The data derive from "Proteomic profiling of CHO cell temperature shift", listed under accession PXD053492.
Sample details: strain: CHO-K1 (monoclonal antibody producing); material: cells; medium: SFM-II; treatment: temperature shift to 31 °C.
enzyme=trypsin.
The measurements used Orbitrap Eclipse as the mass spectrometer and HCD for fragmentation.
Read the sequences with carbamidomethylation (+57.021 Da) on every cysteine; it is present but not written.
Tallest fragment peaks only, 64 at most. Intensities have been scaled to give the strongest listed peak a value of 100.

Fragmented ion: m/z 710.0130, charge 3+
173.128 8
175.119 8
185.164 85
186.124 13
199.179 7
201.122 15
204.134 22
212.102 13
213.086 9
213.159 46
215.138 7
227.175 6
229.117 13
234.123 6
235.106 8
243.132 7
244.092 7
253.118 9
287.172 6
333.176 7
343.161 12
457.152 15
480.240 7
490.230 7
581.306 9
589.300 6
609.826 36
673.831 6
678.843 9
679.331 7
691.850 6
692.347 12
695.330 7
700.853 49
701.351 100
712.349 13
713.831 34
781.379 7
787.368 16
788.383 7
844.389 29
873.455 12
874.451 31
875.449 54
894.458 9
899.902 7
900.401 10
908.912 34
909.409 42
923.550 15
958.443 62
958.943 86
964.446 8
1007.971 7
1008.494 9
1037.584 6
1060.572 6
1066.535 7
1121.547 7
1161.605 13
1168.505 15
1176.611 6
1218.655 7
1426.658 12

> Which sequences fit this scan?
LVVENFPSYRDEAQFEGK
Reliability: 99%
Lower-ranked matches: none

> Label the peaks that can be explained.
y16++ isotope 958.943 | a2 185.164 | y16++ 958.443 | b2 213.159 | y15++ isotope 909.409 | y15++ 908.912 | y12++ 713.831 | y14++ 844.389 | y2 204.134 | y13++ 787.368 | y2-H2O 186.124 | internal VEN 343.161 | y12 1426.658 | y15-NH3++ 900.401 | internal VENF 490.230 | y17++ 1007.971 | y4 480.240 | y15-H2O++ 899.902 | y3 333.176

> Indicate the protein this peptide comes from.
Heterogeneous nuclear ribonucleoprotein K (I79_020709, G3IAS8), residues 460 to 477 (shared; other genes: 2).

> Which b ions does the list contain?
b2.

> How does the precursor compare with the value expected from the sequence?
m/z (calc) = 710.0164; error = -4.7 ppm.